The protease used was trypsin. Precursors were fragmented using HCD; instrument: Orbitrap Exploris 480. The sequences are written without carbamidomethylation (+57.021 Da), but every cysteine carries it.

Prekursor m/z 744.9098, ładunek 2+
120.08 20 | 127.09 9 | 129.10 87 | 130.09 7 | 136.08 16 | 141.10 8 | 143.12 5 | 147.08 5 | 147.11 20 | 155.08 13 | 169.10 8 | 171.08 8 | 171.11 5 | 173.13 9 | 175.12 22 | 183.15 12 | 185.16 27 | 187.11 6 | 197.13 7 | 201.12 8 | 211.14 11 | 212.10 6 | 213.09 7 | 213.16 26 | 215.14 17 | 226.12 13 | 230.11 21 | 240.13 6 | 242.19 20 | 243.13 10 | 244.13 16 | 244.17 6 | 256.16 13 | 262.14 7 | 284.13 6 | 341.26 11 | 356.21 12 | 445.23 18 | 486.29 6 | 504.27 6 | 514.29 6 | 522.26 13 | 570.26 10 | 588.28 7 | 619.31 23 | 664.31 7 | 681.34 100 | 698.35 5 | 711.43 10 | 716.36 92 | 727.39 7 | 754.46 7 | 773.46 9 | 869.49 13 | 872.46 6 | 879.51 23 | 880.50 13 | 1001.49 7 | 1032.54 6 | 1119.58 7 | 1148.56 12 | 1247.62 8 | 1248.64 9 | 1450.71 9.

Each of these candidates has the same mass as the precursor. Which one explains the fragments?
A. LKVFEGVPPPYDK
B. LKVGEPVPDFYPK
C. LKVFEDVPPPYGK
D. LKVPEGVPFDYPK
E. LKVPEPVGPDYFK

A, which is LKVFEGVPPPYDK.

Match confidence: 99%
Fragment matches: imm(F) at 120.08; y1-H2O at 129.10; y1-NH3 at 130.09; imm(Y) at 136.08; y1 at 147.11; b2 at 242.19; y2-H2O at 244.13; y2 at 262.14; b3 at 341.26; y4 at 522.26; int PPPYD at 570.26; y5 at 619.31; y6-H2O at 698.35; y6 at 716.36; b7 at 773.46; y8 at 872.46; y9 at 1001.49; y10 at 1148.56